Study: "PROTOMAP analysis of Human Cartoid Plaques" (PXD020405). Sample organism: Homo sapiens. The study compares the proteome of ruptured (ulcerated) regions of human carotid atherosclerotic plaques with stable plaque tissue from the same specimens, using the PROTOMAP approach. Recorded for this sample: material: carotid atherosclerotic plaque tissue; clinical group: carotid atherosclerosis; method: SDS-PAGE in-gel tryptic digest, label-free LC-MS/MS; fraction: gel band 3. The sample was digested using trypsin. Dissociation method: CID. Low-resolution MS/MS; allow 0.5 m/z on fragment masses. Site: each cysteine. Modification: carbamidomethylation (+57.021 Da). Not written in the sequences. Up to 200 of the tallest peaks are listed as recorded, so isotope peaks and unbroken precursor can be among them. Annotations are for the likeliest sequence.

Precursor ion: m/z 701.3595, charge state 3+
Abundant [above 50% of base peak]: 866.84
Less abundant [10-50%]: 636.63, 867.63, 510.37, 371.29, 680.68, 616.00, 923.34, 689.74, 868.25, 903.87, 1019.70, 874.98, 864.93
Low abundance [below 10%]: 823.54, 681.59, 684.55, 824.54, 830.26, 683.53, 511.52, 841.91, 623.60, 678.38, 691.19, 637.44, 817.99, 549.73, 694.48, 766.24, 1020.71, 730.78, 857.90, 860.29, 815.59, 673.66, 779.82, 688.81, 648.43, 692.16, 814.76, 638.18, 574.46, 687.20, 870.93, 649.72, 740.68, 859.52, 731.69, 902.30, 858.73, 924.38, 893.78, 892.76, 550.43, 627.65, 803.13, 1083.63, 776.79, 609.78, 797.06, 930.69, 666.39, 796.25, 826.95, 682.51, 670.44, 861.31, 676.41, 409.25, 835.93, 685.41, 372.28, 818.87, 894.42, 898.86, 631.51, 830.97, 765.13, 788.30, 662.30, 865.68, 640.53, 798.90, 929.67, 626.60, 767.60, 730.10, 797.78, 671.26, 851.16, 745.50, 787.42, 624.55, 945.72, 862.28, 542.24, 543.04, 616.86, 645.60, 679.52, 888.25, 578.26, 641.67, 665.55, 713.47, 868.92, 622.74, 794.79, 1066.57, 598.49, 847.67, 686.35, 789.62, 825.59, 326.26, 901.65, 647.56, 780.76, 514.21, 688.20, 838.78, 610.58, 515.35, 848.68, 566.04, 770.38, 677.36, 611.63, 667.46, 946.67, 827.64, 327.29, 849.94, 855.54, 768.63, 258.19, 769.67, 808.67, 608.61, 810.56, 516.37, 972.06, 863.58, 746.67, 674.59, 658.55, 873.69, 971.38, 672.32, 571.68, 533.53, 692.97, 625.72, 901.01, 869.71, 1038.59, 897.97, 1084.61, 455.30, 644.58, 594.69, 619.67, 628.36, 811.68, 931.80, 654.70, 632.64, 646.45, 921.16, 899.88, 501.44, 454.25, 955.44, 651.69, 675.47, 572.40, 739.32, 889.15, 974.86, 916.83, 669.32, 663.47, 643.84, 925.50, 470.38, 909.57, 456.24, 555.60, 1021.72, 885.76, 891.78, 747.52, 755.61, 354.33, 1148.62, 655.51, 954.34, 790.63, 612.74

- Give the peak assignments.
  510.37 y4, 823.54 y7 +EAL, 1019.70 y9 +PV, 866.84 y16++, 923.34 y17++ +L, 616.00 y17+++, 258.19 b2 +CP, 371.29 b3 +L, 1083.63 b10, 372.28 b3 isotope, 511.52 y4 isotope, 1020.71 y9 isotope, 1084.61 b10 isotope

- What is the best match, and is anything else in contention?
  CPLPGTAKEEPVEALTFSR
Estimated probability: 99%

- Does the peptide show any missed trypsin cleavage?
  Yes: after K8 (1 in all).

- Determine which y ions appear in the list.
  y4, y7, y9, y16 and y17.